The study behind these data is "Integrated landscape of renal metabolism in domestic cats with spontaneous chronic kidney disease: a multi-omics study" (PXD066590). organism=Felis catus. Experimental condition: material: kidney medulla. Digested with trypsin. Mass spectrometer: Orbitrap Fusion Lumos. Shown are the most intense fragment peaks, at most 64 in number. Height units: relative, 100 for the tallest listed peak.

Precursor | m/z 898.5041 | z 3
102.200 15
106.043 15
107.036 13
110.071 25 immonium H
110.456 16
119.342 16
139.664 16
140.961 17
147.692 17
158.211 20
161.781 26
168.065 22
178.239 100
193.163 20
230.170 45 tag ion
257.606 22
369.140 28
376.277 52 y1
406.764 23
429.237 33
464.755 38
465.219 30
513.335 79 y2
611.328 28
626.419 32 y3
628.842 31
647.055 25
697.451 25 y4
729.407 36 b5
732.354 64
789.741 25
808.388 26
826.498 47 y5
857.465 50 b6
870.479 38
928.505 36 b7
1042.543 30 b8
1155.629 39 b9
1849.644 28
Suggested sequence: (+229.16)-TQQAAQANITLQEQIEAIHK(+229.16) (0.99)
Modifications: a TMT 6/10/11-plex tag on the N-terminus and a TMT 6/10/11-plex tag on K20 | Chemical formula: C111[13C]8H199N31[15N]2O37 | Monoisotopic mass: 2692.4914 Da | Bonds covered: 10 of 19 | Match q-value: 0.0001 | Protein match: Splicing factor 3a subunit 1 (SF3A1, A0ABI7YLY1) | Protein positions: 512-531 | Precursor neutral mass: 2692.490 Da